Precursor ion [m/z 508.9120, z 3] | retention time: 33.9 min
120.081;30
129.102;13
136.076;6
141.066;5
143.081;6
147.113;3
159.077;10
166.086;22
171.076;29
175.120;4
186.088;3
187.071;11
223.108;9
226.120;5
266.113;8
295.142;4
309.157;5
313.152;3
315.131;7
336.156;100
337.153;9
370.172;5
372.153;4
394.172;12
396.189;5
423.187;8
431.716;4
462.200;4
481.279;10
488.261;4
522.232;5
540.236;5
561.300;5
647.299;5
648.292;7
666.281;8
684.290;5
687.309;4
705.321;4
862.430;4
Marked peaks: 175.120 is y1 | 561.300 is y4 | 684.290 is b6-H2O | 136.076 is immonium Y
Interpretation: ENTEDLYVKEER - toss-up, 60%

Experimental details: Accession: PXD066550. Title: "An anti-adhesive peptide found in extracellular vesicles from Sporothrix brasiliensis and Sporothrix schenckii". Sampled organism(s): Sporothrix sp. The peptides result from digestion with trypsin. Instrument: Orbitrap Exploris 480 (fragmentation by HCD).